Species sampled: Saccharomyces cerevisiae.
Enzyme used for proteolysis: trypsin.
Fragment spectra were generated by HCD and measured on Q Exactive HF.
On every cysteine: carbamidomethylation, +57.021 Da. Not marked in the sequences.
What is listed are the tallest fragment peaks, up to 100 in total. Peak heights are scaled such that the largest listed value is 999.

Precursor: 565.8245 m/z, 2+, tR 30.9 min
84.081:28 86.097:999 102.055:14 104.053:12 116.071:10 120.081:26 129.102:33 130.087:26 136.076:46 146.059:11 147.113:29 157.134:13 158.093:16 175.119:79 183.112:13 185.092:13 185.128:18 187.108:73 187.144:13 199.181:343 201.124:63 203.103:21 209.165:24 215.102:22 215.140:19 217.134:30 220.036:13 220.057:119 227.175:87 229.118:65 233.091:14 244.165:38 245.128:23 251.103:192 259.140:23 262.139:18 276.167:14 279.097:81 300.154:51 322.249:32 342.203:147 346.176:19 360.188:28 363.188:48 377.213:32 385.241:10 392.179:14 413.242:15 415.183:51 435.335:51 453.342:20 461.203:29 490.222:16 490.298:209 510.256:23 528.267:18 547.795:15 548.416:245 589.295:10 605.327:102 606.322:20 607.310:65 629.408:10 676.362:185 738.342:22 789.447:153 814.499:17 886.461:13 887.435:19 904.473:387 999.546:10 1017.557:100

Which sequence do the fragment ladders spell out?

The precursor at m/z 565.8245 with charge 2+ has a neutral mass of 1129.634 Da.

y series read C-terminus first; origin at water plus a proton (19.018):
y1 175.119: +156.101 = R
y2 276.167: +101.048 = T
y3 377.213: +101.046 = T
y4 490.298: +113.085 = L/I
y5 605.327: +115.029 = D
y6 676.362: +71.035 = A
y7 789.447: +113.085 = L/I
y8 904.473: +115.026 = D
y9 1017.557: +113.084 = L/I
From the final y ion to the whole peptide (MH+): 113.08 = L/I

The b series goes from the N-terminus, and its starting value is a proton (1.007):
b2 227.175: +226.168 = possibly L/I + L/I
b3 342.203: +115.028 = D

Calculated mass 1129.634 Da; matched peptide ILDLADITTR. The masses do not tell L from I, so that choice is not read from the ladders.

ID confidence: 0.99
Ions assigned: y(1)+ at 175.119, y(2)+ at 276.167, y(3)+ at 377.213, y(4)+ at 490.298, y(5)+ at 605.327, y(6)+ at 676.362, y(7)+ at 789.447, y(8)+ at 904.473, y(9)+ at 1017.557, b(2)+ at 227.175, b(3)+ at 342.203, y(1)-NH3+ at 158.093, y(2)-NH3+ at 259.140, y(3)-NH3+ at 360.188, y(8)-H2O+ at 886.461, y(9)-H2O+ at 999.546, b(2)-H2O+ at 209.165, a(2)+ at 199.181, LA-CO internal at 157.134, TT-H2O internal at 185.092, LA internal at 185.128, IT-CO internal at 187.144, LD-CO internal at 201.124, TT internal at 203.103, IT internal at 215.140, LD internal at 229.118, DLA internal at 300.154, LDLA internal at 413.242, DLAD internal at 415.183, immonium L/I at 86.097